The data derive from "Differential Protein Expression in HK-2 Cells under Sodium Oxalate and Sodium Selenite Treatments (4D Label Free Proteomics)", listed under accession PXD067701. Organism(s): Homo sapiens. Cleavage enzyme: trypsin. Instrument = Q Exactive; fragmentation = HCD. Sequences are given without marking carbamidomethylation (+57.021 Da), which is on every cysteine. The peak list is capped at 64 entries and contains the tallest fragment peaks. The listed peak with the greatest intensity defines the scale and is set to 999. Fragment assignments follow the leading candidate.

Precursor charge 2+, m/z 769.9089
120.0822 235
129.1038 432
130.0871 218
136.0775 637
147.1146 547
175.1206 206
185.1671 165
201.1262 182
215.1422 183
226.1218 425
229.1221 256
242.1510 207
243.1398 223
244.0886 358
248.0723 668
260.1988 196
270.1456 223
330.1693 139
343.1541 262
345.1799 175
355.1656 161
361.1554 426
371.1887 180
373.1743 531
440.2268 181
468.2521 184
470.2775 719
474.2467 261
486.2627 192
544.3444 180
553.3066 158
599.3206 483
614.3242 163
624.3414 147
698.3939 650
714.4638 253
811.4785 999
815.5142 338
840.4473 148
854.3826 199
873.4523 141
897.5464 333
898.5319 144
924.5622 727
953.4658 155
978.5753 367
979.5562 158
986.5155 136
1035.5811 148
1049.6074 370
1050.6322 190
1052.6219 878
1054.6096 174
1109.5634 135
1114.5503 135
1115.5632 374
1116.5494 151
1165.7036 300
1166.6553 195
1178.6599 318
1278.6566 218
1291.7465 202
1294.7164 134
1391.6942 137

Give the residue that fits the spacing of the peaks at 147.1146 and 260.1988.
With a residue mass of 113.0841, leucine or isoleucine (L/I) matches the gap of 113.0842.

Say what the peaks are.
y1 +K 147.1146, y2 +L 260.1988, y5 +VQG 544.3444, y7 +GI 714.4638, y8 +T 815.5142, y9 +Y 978.5753, y10 +A 1049.6074, y11 +E 1178.6599, y12 +L 1291.7465, b2 +SC 248.0723, b3 +L 361.1554, y1-H2O 129.1038, y1-NH3 130.0871, b3-H2O 343.1541, imm. Y 136.0775

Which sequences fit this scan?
{"SCLEAYTGIVQGLK": "high"}

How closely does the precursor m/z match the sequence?
Taking 769.8978 as the calculated m/z, the error equals +14.4 ppm.

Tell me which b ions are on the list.
b2 and b3.